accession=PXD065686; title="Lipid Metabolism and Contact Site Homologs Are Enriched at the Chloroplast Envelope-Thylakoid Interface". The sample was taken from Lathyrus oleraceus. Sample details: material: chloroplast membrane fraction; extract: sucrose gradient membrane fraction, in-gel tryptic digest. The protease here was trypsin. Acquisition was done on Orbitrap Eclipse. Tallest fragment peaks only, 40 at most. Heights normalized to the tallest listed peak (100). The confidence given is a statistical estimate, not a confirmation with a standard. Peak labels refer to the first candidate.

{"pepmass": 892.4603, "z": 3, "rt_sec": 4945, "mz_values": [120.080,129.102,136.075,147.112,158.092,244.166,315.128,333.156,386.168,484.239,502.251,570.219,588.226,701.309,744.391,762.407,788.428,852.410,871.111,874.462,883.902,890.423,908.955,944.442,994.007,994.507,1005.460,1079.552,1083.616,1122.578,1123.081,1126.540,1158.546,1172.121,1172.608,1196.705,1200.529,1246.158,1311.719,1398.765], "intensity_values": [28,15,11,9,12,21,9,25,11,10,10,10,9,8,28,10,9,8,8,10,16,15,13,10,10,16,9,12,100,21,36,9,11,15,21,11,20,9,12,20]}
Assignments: Imm-F = 120.080, y1-H2O = 129.102, y1 = 147.112, a2 = 158.092, y2 = 244.166, b3 = 333.156, y18++ = 852.410, y10 = 890.423, y19++ = 908.955, b21++ = 994.007, b21++ iso1 = 994.507, y11 = 1005.460, y24++ = 1122.578, y24++ iso1 = 1123.081, y25++ = 1172.121
What it could be:
  NAFVSGLGLLGIKQSNADGSGAESSAPK (confidence 0.90)
Chemical formula: C114H187N33O41
Calculated mass: 2674.3562 Da
Explained intensity: 39%
From protein: Protein RETICULATA-RELATED 1, chloroplastic (KIW84_056920, A0A9D5ALS9)
Residues: 483-510
Species: Pisum sativum
Residues whose order the peaks leave open: N1-F3, S5-L9, G11-A17, G19-G21, A22-A26